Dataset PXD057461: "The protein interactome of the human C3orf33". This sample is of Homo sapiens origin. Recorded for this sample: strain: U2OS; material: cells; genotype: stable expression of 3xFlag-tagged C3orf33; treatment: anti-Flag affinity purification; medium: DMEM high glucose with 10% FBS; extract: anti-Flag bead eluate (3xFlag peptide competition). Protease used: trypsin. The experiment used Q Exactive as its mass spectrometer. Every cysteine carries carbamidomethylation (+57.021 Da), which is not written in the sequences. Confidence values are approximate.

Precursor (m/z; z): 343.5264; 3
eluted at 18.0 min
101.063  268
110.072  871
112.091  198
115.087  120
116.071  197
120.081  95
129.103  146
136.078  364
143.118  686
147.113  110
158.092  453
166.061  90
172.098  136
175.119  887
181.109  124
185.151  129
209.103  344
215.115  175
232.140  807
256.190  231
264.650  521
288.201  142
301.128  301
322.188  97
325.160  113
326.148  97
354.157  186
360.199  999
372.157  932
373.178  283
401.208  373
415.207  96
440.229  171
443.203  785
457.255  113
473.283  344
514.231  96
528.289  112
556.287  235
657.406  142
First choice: AYHAILQGR - almost certain
Formula: C46H73N15O12
Error: +1.0 ppm
Share of listed intensity explained: 58%
Organism: Homo sapiens
Neutral mass: 1027.557 Da
Ions assigned: [(175.119, "y1"), (232.140, "y2"), (360.199, "y3"), (473.283, "y4"), (657.406, "y6"), (443.203, "b4"), (556.287, "b5"), (158.092, "y1-NH3"), (215.115, "y2-NH3"), (354.157, "b3-H2O"), (415.207, "a4"), (528.289, "a5"), (181.109, "internal HA-CO"), (209.103, "internal HA"), (301.128, "internal YH"), (322.188, "internal HAI"), (110.072, "immonium H"), (136.078, "immonium Y")]